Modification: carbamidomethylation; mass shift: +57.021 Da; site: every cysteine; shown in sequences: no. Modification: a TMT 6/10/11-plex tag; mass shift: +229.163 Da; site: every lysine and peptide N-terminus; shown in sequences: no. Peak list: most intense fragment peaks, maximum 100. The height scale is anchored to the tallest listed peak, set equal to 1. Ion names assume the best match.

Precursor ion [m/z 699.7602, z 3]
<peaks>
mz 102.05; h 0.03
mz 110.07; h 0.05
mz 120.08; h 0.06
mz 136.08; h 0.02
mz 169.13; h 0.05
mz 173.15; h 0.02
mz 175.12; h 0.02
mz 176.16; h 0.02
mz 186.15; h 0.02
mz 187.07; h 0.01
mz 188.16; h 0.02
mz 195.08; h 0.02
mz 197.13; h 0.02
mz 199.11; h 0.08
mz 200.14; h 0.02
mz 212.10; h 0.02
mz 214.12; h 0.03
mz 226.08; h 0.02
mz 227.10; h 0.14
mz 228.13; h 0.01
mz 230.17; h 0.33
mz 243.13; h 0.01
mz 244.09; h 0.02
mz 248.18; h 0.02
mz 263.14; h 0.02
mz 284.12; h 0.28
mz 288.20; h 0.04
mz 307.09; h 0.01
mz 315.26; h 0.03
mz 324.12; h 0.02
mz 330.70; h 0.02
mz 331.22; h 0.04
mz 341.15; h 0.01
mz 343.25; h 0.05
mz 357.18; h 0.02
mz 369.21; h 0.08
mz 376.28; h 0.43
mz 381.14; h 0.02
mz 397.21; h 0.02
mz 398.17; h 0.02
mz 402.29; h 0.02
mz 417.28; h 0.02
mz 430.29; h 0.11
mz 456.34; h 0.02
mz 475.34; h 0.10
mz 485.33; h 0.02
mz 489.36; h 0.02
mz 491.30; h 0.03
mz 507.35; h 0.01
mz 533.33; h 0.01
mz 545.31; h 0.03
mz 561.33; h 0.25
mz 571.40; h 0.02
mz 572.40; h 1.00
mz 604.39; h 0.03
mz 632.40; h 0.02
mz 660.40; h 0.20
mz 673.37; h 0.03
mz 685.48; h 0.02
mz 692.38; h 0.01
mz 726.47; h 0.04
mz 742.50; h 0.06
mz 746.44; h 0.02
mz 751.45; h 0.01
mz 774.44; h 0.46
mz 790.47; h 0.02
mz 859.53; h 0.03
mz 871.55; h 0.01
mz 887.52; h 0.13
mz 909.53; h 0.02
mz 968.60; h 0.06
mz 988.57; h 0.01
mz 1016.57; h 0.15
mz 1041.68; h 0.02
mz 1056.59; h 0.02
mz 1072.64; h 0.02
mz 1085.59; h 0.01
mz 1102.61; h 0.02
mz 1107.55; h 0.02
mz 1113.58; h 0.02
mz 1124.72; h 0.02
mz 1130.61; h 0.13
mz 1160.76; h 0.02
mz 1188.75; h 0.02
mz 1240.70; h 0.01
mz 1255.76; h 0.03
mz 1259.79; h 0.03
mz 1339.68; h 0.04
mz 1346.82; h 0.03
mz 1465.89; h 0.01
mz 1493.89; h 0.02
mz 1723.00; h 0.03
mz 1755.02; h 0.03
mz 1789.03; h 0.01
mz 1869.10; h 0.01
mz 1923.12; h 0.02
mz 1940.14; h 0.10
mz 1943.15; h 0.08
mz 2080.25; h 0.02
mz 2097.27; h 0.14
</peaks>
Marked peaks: 376.28 (y1); 491.30 (y2); 604.39 (y3); 751.45 (y4); 909.53 (y6); 1056.59 (y7); 1755.02 (y11); 343.25 (b1); 456.34 (b2); 1041.68 (b5); 1188.75 (b6); 1259.79 (b7); 1346.82 (b8); 1493.89 (b9); 315.26 (a1); 1160.76 (a6); 1465.89 (a9); 2097.27 (precursor); 120.08 (F immonium); 230.17 (cleaved tag)
Top hit: LLNNKFASFIDK [90%]
Chemical formula: C90[13C]12H164N19[15N]3O24
Source protein: Keratin, type II cytoskeletal 4 (KRT4, P19013)
Location: 143-154
Protein's organism: Homo sapiens
Stretches of unproven order: N3-K5

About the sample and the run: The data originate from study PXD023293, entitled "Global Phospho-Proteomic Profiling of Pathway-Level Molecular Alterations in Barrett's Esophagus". Sample source (organism): Homo sapiens. Recorded for this sample: material: esophageal biopsy; multiplexed: Barrett's esophagus, paired adjacent normal and non-Barrett's control biopsies. Digestion protease: trypsin. Spectra were acquired on Q Exactive HF-X. Peaks come from MaxQuant's processed lists, in which most multiply charged fragments are given as 1+.